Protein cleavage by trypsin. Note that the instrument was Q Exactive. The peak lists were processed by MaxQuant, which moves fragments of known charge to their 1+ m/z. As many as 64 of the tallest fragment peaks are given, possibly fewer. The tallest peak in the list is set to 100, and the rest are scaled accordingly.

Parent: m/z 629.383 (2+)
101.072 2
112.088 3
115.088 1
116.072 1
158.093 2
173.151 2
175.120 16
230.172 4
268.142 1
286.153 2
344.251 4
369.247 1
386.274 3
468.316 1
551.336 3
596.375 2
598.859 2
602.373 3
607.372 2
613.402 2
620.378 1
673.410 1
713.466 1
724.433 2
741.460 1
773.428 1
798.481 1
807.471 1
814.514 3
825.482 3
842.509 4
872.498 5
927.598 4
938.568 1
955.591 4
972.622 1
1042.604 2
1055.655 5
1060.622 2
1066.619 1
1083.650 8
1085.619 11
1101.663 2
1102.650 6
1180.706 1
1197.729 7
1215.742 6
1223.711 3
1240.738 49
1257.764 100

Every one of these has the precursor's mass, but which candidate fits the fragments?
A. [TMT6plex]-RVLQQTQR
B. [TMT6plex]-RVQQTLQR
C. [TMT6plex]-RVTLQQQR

B, that is, [TMT6plex]-RVQQTLQR. How many b and y ions does each candidate match? 6 for A, 9 for B and 6 for C.

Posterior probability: 0.99
Peak identities:
175.120  y1
773.428  y6
872.498  y7
386.274  b1
613.402  b3
741.460  b4
842.509  b5
955.591  b6
1083.650  b7
158.093  y1-NH3
286.153  y2-NH3
468.316  b2-NH3
596.375  b3-NH3
724.433  b4-NH3
825.482  b5-NH3
938.568  b6-NH3
1066.619  b7-NH3
713.466  a4
814.514  a5
927.598  a6
1055.655  a7
620.378  p-H2O++
1257.764  p
101.072  imm(Q)
112.088  imm(R-NH3)
230.172  cleaved tag